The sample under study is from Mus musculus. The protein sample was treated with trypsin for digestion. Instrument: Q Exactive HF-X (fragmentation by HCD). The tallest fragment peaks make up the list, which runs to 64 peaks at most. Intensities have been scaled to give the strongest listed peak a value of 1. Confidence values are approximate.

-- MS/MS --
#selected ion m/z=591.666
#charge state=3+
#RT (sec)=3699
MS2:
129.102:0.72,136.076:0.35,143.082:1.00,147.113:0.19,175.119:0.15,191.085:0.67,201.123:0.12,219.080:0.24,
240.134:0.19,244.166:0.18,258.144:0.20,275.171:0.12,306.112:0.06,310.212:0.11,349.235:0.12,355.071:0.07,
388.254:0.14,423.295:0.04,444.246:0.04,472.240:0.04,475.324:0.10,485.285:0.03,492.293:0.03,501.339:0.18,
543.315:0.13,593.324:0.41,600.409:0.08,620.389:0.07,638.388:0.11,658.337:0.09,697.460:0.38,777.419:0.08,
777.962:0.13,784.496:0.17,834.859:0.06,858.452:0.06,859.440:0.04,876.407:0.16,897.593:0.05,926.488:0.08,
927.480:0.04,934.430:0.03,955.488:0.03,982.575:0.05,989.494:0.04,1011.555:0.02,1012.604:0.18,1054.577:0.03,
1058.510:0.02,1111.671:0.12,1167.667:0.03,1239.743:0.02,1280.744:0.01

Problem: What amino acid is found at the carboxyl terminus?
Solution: K, lysine.

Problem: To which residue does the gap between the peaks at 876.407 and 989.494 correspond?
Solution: For a gap of 113.087, the match is leucine or isoleucine (L/I), with residue mass 113.084.

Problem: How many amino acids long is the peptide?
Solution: 16 residues long.

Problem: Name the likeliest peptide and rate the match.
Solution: SMSVEKVDISPVLLQK (0.99)

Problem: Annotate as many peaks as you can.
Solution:
- 129.102: y1-18
- 147.113: y1
- 191.085: a2
- 201.123: int(IS)
- 219.080: b2
- 258.144: y2-17
- 275.171: y2
- 306.112: b3
- 310.212: int(PVL)
- 349.235: y6^2+
- 388.254: y3
- 423.295: int(PVLL)
- 444.246: int(SVEK)
- 472.240: int(EKVD)
- 501.339: y4
- 600.409: y5
- 620.389: y11^2+
- 697.460: y6
- 777.962: y14^2+
- 784.496: y7
- 876.407: b8
- 989.494: b9
- 1012.604: y9
- 1058.510: b10-18
- 1111.671: y10

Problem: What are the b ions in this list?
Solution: b2, b3, b8 and b9.

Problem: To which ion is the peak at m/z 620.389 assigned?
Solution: The signal at m/z 620.389 corresponds to y11^2+, namely the last 11 residues (KVDISPVLLQK), charge 2+.